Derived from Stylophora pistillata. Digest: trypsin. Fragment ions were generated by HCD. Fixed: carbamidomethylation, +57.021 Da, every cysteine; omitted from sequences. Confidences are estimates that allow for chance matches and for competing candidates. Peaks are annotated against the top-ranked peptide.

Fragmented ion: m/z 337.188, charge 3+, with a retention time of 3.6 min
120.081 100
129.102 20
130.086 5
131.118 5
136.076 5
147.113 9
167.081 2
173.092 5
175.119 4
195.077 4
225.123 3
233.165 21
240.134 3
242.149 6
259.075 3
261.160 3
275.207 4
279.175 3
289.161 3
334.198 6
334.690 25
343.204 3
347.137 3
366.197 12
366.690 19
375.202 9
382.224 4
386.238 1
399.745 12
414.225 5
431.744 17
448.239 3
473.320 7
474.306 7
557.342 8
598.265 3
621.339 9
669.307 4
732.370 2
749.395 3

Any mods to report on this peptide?
Yes, list oxidation on M4.

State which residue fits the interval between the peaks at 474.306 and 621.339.
The separation is 147.033, consistent with methionine (M) with oxidation at residue mass 147.035.

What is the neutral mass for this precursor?
The expression (m/z − 1.00728) × 3 evaluates to 1008.542 Da.

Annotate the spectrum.
y1 (147.113), y2 (275.207), y4 (474.306), y5 (621.339), y6 (749.395), y6(2+) (375.202), y7(2+) (431.744), b2 (261.160), y1-18 (129.102), y1-17 (130.086), y3-17 (386.238), y5-64 (557.342), y6-17 (732.370), y6-64(2+) (343.204), y6-17(2+) (366.690), y7-64(2+) (399.745), a2 (233.165), internal LQ (242.149), internal QM[Oxidation]A (347.137), imm. F (120.081)

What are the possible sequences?
1. FLQM[Oxidation]AQKK, 0.99

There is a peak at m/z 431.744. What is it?
The signal at m/z 431.744 is annotated y7(2+): the last 7 residues (LQMAQKK), charge 2+.

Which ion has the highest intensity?
Ion: imm. F. m/z: 120.081. Corresponds to the immonium ion of phenylalanine.

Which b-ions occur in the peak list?
b2.

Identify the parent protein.
Clathrin heavy chain (CLTC, A0A2B4RPA9), residues 1065 to 1072.